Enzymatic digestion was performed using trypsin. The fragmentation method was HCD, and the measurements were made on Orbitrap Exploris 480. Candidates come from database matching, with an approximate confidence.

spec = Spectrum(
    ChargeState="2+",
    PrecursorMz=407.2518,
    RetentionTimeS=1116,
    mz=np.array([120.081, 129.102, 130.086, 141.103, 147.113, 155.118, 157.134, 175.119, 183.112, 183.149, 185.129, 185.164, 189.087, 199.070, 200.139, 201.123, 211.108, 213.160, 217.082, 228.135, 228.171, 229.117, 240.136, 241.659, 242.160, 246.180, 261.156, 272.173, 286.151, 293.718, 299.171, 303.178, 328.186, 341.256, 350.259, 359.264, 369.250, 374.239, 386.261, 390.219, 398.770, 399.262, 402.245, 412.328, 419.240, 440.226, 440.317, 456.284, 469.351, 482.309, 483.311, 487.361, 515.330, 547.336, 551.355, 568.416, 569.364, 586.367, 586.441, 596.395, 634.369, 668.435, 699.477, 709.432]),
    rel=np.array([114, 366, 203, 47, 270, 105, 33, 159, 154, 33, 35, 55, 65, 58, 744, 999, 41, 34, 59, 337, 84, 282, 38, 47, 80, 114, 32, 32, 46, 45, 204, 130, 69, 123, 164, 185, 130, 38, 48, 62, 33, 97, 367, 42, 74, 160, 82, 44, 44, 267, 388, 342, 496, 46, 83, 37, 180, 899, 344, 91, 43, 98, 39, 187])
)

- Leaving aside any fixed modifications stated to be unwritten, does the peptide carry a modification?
  No modifications to list.

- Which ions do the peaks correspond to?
  175.119 -> y_1 | 200.139 -> a_2 | 211.108 -> b_2-NH3 | 228.135 -> b_2 | 286.151 -> y_3-NH3 | 299.171 -> b_3 | 303.178 -> y_3 | 402.245 -> y_4 | 515.330 -> y_5 | 586.367 -> y_6

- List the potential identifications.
  NLAIVGAR (prob. 99%)
Likely co-fragmented peptide: DLVKLVK/2 at m/z 407.77, with 147.113 -> y_1 | 229.117 -> b_2 | 246.180 -> y_2 | 328.186 -> b_3 | 359.264 -> y_3 | 456.284 -> b_4 | 487.361 -> y_4 | 569.364 -> b_5 | 668.435 -> b_6